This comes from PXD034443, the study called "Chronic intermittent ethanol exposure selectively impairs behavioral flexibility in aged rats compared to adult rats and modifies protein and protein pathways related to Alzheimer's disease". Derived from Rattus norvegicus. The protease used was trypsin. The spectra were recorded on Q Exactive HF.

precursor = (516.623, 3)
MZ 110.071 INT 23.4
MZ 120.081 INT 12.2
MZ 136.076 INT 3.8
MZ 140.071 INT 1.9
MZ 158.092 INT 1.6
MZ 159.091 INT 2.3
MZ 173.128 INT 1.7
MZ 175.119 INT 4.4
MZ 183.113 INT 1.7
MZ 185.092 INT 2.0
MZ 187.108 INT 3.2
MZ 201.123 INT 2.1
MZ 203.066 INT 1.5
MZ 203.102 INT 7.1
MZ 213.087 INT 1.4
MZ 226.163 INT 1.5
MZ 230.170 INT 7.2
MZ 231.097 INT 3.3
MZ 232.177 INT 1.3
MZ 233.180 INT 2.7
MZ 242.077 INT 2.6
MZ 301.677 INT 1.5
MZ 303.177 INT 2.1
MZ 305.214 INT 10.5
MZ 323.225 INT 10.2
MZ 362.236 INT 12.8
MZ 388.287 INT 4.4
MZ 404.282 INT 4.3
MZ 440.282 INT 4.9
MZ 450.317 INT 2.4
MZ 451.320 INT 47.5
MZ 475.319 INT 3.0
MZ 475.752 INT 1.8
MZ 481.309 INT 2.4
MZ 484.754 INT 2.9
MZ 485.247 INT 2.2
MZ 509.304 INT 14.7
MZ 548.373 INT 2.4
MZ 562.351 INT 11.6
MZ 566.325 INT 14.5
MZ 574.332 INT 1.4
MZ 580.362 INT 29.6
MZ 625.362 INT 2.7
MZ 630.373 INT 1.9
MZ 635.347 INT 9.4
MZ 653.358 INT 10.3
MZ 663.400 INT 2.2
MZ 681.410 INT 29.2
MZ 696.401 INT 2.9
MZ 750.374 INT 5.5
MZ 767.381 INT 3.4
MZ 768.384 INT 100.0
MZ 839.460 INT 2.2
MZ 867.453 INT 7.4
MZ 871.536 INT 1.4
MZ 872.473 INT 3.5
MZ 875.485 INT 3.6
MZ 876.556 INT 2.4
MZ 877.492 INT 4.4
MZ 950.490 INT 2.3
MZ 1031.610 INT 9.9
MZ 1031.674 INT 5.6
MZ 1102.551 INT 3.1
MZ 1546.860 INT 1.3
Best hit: [TMTpro]-GFGSDVTEK[TMTpro] - very high
PTMs: a TMTpro tag on the N-terminus and a TMTpro tag on K9
Chemical formula: C56[13C]14H112N12[15N]4O22
Theoretical neutral mass: 1546.8488 Da
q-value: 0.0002
From protein: ethanolamine kinase (Etnk1, A6IMX1)
Organism: Rattus norvegicus
Precursor neutral mass: 1546.847 Da
Marked peaks: b5 at 768.384, y1 at 451.320, y2 at 580.362, y3 at 681.410, b2 at 509.304, b3 at 566.325, b1 at 362.236, F immonium at 120.081, y2-H2O at 562.351, tag ion at 305.214, b4 at 653.358, b4-H2O at 635.347, b6 at 867.453, internal TE-CO at 203.102, b5-H2O at 750.374, y5-H2O at 877.492, internal TE at 231.097, a4 at 625.362, a2 at 481.309, b7-H2O at 950.490, y3-H2O at 663.400, a6 at 839.460, internal VT at 201.123, internal VT-CO at 173.128, internal VT-H2O at 183.113, internal SD at 203.066, y1++ at 226.163, internal TE-H2O at 213.087